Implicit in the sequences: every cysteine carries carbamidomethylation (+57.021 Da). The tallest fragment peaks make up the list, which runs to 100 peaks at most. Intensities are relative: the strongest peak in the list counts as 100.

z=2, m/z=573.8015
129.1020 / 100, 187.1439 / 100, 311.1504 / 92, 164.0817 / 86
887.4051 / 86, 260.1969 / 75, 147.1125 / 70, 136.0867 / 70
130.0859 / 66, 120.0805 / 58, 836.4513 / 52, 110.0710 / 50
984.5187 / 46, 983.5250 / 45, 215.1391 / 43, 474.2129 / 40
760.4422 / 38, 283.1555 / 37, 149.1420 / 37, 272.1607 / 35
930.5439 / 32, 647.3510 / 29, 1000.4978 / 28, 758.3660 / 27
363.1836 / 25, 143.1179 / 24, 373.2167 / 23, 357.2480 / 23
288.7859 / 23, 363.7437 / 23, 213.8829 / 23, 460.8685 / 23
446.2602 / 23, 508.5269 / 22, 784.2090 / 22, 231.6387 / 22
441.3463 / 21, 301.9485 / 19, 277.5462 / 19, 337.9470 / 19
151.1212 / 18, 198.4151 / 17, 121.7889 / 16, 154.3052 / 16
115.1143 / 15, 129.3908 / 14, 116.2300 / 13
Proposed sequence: (+26)-HFYVQGELK (prob. 0.70)
Peak assignments: {"Imm-H": 110.0710, "Imm-F": 120.0805, "y1-H2O": 129.1020, "y1-NH3": 130.0859, "a1": 136.0867, "y1": 147.1125, "b1": 164.0817, "y2": 260.1969, "a2": 283.1555, "b2": 311.1504, "y4": 446.2602, "b3": 474.2129, "b6": 758.3660, "y7": 836.4513, "b7": 887.4051, "y8": 983.5250, "b8": 1000.4978}

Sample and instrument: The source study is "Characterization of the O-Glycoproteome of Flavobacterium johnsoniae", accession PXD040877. The analysed material came from Flavobacterium johnsoniae UW101. The sample: strain: UW101; extract: SDS-PAGE gel bands, trypsin digest. enzyme=trypsin. The instrument in this experiment was Orbitrap Fusion Lumos.